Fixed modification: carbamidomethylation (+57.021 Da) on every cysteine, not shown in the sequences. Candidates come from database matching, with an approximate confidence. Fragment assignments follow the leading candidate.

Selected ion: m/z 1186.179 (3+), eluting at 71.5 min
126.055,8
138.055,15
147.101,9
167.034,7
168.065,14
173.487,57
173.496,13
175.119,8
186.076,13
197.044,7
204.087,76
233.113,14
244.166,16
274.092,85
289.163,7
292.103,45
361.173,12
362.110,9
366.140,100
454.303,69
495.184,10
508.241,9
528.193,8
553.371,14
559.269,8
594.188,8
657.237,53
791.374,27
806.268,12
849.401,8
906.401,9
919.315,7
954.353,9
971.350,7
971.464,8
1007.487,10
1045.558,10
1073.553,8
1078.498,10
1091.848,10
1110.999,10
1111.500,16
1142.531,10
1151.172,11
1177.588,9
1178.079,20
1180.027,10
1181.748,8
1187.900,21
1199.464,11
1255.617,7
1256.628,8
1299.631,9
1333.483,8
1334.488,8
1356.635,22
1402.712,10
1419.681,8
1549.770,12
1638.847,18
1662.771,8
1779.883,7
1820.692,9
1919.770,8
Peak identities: 233.11 y2 | 361.17 y3 | 508.24 y4 | 791.37 y6 | 906.40 y7 | 1142.53 b11 | 1255.62 b12 | 1256.63 b12 iso1
ID: LNIQSGLEDGDLYDGAWCAEEQDADPWFQVD, possible
Precursor neutral mass: 3555.515 Da

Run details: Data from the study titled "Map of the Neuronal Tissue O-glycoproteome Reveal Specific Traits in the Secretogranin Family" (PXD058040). The sample was sourced from Homo sapiens. Conditions of this sample: strain: SH-SY5Y; material: conditioned culture medium (secretome); genotype: wild type; medium: serum-free RPMI. Proteins were subjected to digestion with trypsin. Setup: Orbitrap Fusion, HCD.